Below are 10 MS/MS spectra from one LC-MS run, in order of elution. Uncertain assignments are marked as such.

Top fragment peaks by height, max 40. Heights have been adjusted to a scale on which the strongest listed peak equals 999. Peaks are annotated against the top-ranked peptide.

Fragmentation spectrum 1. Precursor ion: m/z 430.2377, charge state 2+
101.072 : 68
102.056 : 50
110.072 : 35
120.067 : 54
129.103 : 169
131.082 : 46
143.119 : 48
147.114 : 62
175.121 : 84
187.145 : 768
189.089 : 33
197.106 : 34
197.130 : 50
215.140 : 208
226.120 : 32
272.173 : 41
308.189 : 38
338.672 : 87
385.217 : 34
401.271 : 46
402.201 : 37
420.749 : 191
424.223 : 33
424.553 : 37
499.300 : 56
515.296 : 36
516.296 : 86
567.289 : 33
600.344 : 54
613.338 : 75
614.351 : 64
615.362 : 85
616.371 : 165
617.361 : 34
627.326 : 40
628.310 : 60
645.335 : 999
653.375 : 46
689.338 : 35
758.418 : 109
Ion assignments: immonium E = 102.056 | y1 = 175.121 | a2 = 187.145 | b2-H2O = 197.130 | b2 = 215.140 | y3-NH3 = 385.217 | y4 = 516.296 | y5-H2O = 627.326 | y5-NH3 = 628.310 | y5 = 645.335 | y6 = 758.418
Peptide matches:
1. TIENNLR: fair

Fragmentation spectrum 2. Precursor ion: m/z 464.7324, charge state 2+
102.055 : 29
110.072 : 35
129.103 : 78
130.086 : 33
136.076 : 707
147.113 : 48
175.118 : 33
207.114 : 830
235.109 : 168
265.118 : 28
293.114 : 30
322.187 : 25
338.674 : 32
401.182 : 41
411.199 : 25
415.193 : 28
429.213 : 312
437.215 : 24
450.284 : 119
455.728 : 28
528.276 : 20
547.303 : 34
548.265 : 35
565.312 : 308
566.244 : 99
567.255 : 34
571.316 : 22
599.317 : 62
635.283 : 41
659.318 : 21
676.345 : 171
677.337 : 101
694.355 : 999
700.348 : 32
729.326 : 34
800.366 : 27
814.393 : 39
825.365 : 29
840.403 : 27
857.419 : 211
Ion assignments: immonium E = 102.055 | y1-H2O = 129.103 | y1-NH3 = 130.086 | immonium Y = 136.076 | y1 = 147.113 | a2 = 207.114 | b2 = 235.109 | int. YE-CO = 265.118 | int. YE = 293.114 | y5-H2O++ = 338.674 | int. EDR = 401.182 | y6++ = 429.213 | y3 = 450.284 | parent-H2O++ = 455.728 | y4-H2O = 547.303 | y4 = 565.312 | b5 = 635.283 | y5-H2O = 676.345 | y5 = 694.355 | y6 = 857.419
Peptide matches:
1. AYEDRFK: good
Residues whose order the peaks leave open: none

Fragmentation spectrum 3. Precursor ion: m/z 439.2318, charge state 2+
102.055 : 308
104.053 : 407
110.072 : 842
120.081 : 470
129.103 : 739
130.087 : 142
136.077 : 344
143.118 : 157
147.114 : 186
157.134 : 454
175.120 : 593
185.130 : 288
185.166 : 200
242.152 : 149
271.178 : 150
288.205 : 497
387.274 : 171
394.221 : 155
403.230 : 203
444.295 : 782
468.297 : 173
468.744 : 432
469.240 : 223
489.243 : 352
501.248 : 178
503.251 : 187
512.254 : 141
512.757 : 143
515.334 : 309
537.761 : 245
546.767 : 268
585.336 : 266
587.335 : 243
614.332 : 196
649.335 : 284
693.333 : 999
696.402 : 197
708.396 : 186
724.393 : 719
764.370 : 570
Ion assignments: immonium E = 102.055 | immonium F = 120.081 | a2 = 157.134 | y1 = 175.120 | b2 = 185.130 | b3 = 242.152 | y5 = 489.243 | y7 = 693.333 | y8 = 764.370
Peptide matches:
1. LAGFGAGER: good
Residues whose order the peaks leave open: G5-E8

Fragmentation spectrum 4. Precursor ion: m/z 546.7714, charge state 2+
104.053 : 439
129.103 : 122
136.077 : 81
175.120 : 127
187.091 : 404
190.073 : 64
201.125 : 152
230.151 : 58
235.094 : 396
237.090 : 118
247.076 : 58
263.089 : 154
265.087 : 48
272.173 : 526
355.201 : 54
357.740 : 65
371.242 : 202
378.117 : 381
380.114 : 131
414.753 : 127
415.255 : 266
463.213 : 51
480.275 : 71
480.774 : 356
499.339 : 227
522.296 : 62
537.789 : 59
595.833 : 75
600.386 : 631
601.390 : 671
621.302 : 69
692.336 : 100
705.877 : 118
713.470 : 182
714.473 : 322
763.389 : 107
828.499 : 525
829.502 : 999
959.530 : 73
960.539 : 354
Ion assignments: immonium Y = 136.077 | y1 = 175.120 | y2 = 272.173 | y5 = 621.302 | y6 = 692.336
Peptide matches:
1. ETGLAAYDPR: tentative
Likely interfering peptide: MMDITKVPR [z=2] - b2 = 263.089 | y3 = 371.242 | b3 = 378.117 | y4 = 499.339 | y5 = 600.386 | y6 = 713.470 | y7 = 828.499 | y8 = 959.530

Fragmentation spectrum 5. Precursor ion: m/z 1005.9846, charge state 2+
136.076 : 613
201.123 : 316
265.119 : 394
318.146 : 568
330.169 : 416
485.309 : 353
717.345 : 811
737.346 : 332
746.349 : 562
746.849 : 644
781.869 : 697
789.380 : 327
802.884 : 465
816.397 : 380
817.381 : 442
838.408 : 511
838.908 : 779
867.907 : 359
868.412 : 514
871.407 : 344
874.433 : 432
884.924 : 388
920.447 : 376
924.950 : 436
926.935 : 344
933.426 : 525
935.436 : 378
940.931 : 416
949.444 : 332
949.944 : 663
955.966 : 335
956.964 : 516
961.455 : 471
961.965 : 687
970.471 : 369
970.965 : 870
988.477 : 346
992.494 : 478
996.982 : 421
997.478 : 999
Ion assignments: none made
Peptide matches: no reliable match

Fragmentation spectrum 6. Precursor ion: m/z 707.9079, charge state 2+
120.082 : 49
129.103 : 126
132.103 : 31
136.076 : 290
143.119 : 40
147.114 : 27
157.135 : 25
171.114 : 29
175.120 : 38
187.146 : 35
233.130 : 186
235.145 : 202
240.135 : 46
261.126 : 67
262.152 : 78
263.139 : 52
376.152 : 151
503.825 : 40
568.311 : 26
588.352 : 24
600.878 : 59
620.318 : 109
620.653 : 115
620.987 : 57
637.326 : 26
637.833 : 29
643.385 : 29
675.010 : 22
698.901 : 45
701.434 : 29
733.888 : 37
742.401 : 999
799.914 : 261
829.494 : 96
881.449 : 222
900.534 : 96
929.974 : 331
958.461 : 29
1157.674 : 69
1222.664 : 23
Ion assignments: y1 = 175.120 | b2-H2O = 240.135 | b6-H2O = 568.311 | y6 = 588.352 | y14++ = 643.385 | parent-H2O++ = 698.901 | y7 = 701.434 | y9 = 829.494 | y10 = 900.534 | y13 = 1157.674 | b14-H2O = 1222.664
Peptide matches:
1. EKGSLAGALSAALAR: good
Residues whose order the peaks leave open: G3-L5, G7-A8, S10-A14

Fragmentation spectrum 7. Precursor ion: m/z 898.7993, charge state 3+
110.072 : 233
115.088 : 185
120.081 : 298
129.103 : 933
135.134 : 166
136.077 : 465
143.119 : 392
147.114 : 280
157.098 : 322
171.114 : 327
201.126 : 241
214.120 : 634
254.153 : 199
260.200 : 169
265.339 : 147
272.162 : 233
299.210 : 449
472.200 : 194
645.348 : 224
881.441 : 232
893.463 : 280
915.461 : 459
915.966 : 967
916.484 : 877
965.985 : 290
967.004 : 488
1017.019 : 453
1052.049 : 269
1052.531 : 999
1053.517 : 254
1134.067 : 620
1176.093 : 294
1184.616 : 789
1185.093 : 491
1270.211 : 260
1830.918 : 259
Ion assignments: none made
Peptide matches: unassigned

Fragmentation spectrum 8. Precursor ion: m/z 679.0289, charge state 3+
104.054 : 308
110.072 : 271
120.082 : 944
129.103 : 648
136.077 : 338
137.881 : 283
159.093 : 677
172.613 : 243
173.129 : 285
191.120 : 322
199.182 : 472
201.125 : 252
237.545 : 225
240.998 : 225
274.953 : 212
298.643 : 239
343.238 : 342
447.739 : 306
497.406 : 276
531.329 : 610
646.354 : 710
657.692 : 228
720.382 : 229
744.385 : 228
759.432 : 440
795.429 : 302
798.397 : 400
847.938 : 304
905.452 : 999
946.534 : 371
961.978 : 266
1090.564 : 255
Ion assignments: none made
Peptide matches: unknown

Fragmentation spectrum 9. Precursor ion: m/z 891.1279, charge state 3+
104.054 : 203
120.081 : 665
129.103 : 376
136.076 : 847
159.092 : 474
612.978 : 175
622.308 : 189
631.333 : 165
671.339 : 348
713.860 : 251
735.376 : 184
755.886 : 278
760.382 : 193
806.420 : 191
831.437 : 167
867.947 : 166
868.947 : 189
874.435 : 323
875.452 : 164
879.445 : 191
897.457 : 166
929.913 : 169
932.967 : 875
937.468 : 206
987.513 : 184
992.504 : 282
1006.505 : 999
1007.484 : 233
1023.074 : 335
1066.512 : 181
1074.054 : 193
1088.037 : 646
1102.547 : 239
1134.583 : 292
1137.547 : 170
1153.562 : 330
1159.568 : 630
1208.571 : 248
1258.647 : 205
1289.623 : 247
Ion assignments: immonium M = 104.054 | immonium F = 120.081 | immonium W = 159.092 | y7 = 735.376 | y8 = 806.420 | b16++ = 867.947 | y9 = 937.468 | b8 = 992.504 | y10 = 1066.512 | y11 = 1137.547 | y12 = 1208.571
Peptide matches:
1. AFWPQKHPTLGSLAAEMAAFDGAVR: good
Residues whose order the peaks leave open: A1-P8, T9-L13, A19-R25
Likely interfering peptide: GFREIIDGKHDELPEGAFYMVGDINEAVENAK [z=4] - y7 = 760.382 | b7 = 831.437 | y9 = 987.513 | y11 = 1159.568

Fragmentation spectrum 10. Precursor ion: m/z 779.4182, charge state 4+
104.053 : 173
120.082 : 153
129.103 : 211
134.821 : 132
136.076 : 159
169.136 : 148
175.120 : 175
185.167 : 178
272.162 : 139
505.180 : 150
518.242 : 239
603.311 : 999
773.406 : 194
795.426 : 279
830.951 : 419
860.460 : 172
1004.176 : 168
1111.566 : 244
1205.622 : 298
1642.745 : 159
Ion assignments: immonium M = 104.053 | y1 = 175.120 | int. IAS = 272.162 | y4 = 518.242 | y10++ = 603.311 | y14++ = 795.426 | y15++ = 830.951 | b12 = 1111.566 | y10 = 1205.622
Peptide matches:
1. ASGLAVLTPDADVMIASALLPPLHKDPMDR: tentative

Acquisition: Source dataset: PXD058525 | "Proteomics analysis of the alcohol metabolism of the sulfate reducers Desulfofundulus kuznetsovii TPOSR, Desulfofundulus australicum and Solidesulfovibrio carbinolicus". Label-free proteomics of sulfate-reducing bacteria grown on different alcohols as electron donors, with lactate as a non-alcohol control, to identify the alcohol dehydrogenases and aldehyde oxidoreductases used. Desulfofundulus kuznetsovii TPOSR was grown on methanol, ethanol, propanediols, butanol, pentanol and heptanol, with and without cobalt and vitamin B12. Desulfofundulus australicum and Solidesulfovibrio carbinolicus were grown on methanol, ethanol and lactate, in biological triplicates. Sample details: material: cells; genotype: wild type; treatment: electron donor: methanol; dose: 20 mM; medium: sulfate basal medium with cobalt and vitamin B12; time: mid-exponential phase. The digest was prepared with trypsin. Note that the data were acquired on Orbitrap Exploris 480 with HCD fragmentation.